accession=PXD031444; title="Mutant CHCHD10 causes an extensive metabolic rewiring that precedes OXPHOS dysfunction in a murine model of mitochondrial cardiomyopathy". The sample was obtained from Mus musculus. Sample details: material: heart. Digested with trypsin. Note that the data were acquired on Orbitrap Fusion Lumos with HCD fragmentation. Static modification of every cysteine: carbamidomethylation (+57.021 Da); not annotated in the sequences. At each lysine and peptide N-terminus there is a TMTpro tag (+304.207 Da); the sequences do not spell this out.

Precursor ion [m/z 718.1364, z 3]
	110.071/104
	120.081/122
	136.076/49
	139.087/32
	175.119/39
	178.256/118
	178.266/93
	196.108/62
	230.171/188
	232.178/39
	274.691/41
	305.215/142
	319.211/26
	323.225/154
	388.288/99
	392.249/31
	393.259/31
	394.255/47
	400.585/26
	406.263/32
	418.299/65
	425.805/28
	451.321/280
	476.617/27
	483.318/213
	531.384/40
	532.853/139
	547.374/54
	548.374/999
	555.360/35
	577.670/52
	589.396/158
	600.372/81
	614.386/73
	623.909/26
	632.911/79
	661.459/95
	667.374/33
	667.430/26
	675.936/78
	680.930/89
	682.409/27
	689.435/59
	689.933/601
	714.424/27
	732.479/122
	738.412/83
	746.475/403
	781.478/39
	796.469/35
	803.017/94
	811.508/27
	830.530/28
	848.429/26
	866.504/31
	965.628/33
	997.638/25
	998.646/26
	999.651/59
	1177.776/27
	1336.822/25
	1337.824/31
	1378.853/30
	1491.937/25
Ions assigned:
451.321 y_1 +K
548.374 y_2 +P
274.691 y_2(2+)
661.459 y_3 +L
418.299 b_1 +I
1378.853 b_7
689.933 b_7(2+)
1491.937 b_8 +I
746.475 b_8(2+)
803.017 b_9(2+) +L
680.930 b_7-H2O(2+)
305.215 tag ion
Assignment: INIVKMAILPK
Match confidence: tentative, 55%
Other candidates: anything else (tentative, 45%)
Precursor neutral mass: 2151.387 Da